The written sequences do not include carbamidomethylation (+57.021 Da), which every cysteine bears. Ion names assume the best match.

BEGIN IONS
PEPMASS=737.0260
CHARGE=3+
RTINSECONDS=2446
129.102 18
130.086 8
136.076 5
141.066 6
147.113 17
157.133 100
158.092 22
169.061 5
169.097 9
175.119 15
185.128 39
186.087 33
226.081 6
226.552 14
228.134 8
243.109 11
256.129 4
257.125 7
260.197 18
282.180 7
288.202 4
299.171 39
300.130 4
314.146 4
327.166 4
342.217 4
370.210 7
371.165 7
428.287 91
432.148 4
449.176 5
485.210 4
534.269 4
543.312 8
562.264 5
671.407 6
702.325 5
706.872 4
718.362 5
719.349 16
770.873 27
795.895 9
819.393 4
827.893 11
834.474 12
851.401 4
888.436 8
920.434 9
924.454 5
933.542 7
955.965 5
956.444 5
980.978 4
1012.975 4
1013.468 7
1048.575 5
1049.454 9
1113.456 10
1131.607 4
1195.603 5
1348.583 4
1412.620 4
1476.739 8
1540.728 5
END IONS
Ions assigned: 147.113 -> y1 +K; 260.197 -> y2 +L; 428.287 -> y4 +PA; 543.312 -> y5 +D; 671.407 -> y6 +K; 834.474 -> y7 +Y; 933.542 -> y8 +V; 1048.575 -> y9 +D; 1195.603 -> y10 +M[Oxidation]; 1540.728 -> y13 +PTM[Oxidation]; 770.873 -> y13^2; 827.893 -> y14^2 +N; 920.434 -> y16^2 +GQ; 1012.975 -> y18^2 +NA; 185.128 -> b2 +AI; 299.171 -> b3 +N; 370.210 -> b4 +A; 129.102 -> y1-H2O; 130.086 -> y1-NH3; 1131.607 -> y10-CH4SO; 1476.739 -> y13-CH4SO; 795.895 -> y14-CH4SO^2; 888.436 -> y16-CH4SO^2; 980.978 -> y18-CH4SO^2; 157.133 -> a2; 158.092 -> internal NA-CO; 169.097 -> internal PA; 186.087 -> internal NA; 228.134 -> internal IN; 243.109 -> internal QN; 257.125 -> internal AGQ; 282.180 -> internal PAL; 300.130 -> internal GQN; 371.165 -> internal NAGQ; 136.076 -> immonium Y; 1013.468 -> y18^2 iso1
Proposed sequence: AINAGQNPTM[Oxidation]M[Oxidation]DVYKDPALK (secure)
Modifications: oxidation on M10 and oxidation on M11; Chemical formula: C94H153N25O32S2; Precursor mass error: +0.3 ppm; Matched intensity: 78%; Backbone bonds with an ion: 14 of 19; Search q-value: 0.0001; Protein's organism: Fervidobacterium pennivorans; Stretches of unproven order: A1-I2, G5-Q6, P8-M10, P17-A18

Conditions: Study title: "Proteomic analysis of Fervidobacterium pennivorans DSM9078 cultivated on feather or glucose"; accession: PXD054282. Organism: Fervidobacterium pennivorans DSM 9078. Sample conditions: strain: DSM 9078; genome: CP003260. Enzyme: trypsin. Instrument: Orbitrap Exploris 480.